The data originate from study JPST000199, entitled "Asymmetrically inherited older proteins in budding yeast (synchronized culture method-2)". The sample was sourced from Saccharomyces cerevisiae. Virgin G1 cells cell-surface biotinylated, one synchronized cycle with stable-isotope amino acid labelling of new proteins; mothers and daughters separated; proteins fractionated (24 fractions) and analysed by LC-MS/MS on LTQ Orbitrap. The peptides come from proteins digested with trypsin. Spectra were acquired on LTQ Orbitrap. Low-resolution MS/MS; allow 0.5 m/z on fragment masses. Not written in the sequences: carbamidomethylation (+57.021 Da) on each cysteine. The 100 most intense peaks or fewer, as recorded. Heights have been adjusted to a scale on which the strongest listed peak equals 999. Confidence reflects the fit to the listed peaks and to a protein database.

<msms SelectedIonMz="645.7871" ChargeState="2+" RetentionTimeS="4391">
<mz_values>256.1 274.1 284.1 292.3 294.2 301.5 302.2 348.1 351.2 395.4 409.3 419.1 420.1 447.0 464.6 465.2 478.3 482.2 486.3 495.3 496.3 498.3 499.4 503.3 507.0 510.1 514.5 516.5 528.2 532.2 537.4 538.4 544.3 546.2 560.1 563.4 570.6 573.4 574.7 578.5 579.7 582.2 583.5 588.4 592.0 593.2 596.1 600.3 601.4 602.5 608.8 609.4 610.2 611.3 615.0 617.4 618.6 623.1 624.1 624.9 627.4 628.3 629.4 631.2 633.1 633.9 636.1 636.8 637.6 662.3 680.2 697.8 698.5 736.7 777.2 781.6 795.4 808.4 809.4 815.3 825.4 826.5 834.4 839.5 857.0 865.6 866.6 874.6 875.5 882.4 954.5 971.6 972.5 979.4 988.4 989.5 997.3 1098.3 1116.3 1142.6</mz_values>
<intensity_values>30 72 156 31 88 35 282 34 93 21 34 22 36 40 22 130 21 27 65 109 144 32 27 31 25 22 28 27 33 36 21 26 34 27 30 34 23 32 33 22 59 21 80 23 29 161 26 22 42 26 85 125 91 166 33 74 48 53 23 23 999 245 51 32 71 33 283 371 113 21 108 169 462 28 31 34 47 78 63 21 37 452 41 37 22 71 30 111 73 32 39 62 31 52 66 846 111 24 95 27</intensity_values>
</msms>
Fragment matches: 274.1 [a2]; 284.1 [b2-H2O]; 294.2 [y2]; 302.2 [b2]; 409.3 [y3]; 465.2 [b3]; 478.3 [y4-H2O]; 495.3 [y8 2+]; 496.3 [y4]; 593.2 [b4]; 611.3 [y5]; 636.8 [prec-H2O 2+]; 637.6 [prec-NH3 2+]; 662.3 [b5-H2O]; 680.2 [b5]; 698.5 [y6]; 777.2 [b6-H2O]; 795.4 [b6]; 808.4 [y7-H2O]; 826.5 [y7]; 979.4 [b8-H2O]; 989.5 [y8]; 997.3 [b8]
Assignment: DWYQSDSDLR(+6.02) (0.99)
Modified residues: a heavy SILAC label on R10 | Precursor mass error: -1.8 ppm | Observed mass: 1289.560 Da